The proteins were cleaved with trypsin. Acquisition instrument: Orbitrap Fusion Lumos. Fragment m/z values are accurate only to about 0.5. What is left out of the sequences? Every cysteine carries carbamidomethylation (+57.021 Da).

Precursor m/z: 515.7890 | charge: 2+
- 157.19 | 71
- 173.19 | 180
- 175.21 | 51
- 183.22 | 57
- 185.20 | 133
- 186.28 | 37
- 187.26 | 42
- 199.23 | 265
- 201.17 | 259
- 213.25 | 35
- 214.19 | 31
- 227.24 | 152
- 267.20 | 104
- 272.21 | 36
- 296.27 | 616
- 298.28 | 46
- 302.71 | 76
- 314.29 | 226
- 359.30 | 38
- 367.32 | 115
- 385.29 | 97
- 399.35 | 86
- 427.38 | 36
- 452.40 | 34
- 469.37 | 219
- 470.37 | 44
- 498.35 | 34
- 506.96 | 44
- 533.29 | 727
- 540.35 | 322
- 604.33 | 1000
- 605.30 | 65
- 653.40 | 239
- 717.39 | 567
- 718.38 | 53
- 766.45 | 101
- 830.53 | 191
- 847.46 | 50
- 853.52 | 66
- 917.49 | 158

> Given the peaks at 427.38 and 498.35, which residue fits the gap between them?
Difference 70.97, in line with alanine (A) (residue mass 71.04).

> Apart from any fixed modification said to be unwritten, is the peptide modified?
Yes, the following: oxidation on M7.

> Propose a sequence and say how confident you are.
- LSLIAPM(ox)NR [confident, 99%]

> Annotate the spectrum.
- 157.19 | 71 [y1-H2O]
- 173.19 | 180 [a2]
- 175.21 | 51 [y1]
- 183.22 | 57 [b2-H2O]
- 185.20 | 133 [n/a]
- 186.28 | 37 [n/a]
- 187.26 | 42 [n/a]
- 199.23 | 265 [n/a]
- 201.17 | 259 [b2]
- 213.25 | 35 [n/a]
- 214.19 | 31 [n/a]
- 227.24 | 152 [n/a]
- 267.20 | 104 [y4^2]
- 272.21 | 36 [y2-NH3]
- 296.27 | 616 [b3-H2O]
- 298.28 | 46 [n/a]
- 302.71 | 76 [y5^2]
- 314.29 | 226 [b3]
- 359.30 | 38 [y6^2]
- 367.32 | 115 [n/a]
- 385.29 | 97 [n/a]
- 399.35 | 86 [a4]
- 427.38 | 36 [b4]
- 452.40 | 34 [n/a]
- 469.37 | 219 [n/a]
- 470.37 | 44 [n/a]
- 498.35 | 34 [b5]
- 506.96 | 44 [precursor-H2O^2]
- 533.29 | 727 [y4]
- 540.35 | 322 [n/a]
- 604.33 | 1000 [y5]
- 605.30 | 65 [y5 iso1]
- 653.40 | 239 [n/a]
- 717.39 | 567 [y6]
- 718.38 | 53 [y6 iso1]
- 766.45 | 101 [n/a]
- 830.53 | 191 [y7]
- 847.46 | 50 [n/a]
- 853.52 | 66 [n/a]
- 917.49 | 158 [y8]